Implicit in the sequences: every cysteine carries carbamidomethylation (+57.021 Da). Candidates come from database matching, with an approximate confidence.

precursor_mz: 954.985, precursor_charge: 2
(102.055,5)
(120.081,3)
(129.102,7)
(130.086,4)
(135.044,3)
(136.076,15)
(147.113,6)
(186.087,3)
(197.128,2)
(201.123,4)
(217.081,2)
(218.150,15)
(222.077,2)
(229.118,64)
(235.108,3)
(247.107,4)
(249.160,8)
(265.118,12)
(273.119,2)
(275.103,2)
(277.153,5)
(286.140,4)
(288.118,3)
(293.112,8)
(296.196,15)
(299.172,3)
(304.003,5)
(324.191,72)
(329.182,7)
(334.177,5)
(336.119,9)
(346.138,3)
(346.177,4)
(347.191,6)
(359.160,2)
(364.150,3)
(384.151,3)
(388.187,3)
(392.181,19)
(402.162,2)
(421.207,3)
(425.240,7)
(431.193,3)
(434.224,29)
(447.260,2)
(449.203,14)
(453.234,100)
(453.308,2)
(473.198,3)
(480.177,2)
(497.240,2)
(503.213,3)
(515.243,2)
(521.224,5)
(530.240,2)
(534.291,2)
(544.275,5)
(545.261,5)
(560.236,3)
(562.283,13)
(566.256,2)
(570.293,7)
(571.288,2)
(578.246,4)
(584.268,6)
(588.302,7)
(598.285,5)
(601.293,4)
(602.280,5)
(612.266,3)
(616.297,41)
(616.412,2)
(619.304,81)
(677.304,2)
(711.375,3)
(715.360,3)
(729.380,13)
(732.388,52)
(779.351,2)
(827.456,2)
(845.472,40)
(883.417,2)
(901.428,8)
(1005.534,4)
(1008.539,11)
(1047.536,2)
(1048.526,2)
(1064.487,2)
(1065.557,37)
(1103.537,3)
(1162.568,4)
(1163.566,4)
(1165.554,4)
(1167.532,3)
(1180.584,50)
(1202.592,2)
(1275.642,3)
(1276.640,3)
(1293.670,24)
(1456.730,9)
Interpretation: [Gln->pyro-Glu]-QIVEYLDGYIIGQSEAK
ID confidence: 99%
Calculated mass: 1907.9517 Da
Intensity explained: 89%
Precursor neutral mass: 1907.955 Da
Matched peaks: Imm-E at 102.055; y(1)-H2O at 129.102; y(1)-NH3 at 130.086; Imm-Y at 136.076; y(1) at 147.113; internal-GQ at 186.087; a(2) at 197.128; y(2)-NH3 at 201.123; internal-SE at 217.081; y(2) at 218.150; internal-VE at 229.118; internal-YL-CO at 249.160; internal-EY-CO at 265.118; internal-GQS at 273.119; internal-EY-H2O at 275.103; internal-YL at 277.153; internal-LDG at 286.140; internal-SEA at 288.118; internal-EY at 293.112; a(3) at 296.196; internal-IGQ at 299.172; b(3) at 324.191; y(3)-H2O at 329.182; internal-GYI at 334.177; internal-DGY at 336.119; y(3) at 347.191; internal-VEY at 392.181; internal-GQSE at 402.162; a(4) at 425.240; y(4) at 434.224; internal-GYII at 447.260; internal-YLDG at 449.203; b(4) at 453.234; internal-EYLD at 521.224; y(5)-H2O at 544.275; y(5)-NH3 at 545.261; y(5) at 562.283; a(5) at 588.302; b(5)-H2O at 598.285; y(6)-H2O at 601.293; y(6)-NH3 at 602.280; b(5) at 616.297; y(6) at 619.304; b(6)-H2O at 711.375; y(7)-NH3 at 715.360; b(6) at 729.380; y(7) at 732.388; y(8)-H2O at 827.456; y(8) at 845.472; b(8)-H2O at 883.417; b(8) at 901.428; y(9) at 1008.539; y(10)-H2O at 1047.536; y(10)-NH3 at 1048.526; b(9) at 1064.487; y(10) at 1065.557; y(11)-H2O at 1162.568; y(11)-NH3 at 1163.566; y(11) at 1180.584; y(12)-NH3 at 1276.640; y(12) at 1293.670; y(13) at 1456.730

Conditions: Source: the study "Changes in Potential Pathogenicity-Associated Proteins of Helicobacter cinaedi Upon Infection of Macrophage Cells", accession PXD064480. Source species: Helicobacter cinaedi CCUG 18818 = ATCC BAA-847. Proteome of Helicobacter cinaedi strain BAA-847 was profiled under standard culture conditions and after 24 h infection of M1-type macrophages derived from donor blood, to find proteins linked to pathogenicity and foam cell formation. Proteolysis: trypsin. The spectra were recorded on Q Exactive HF.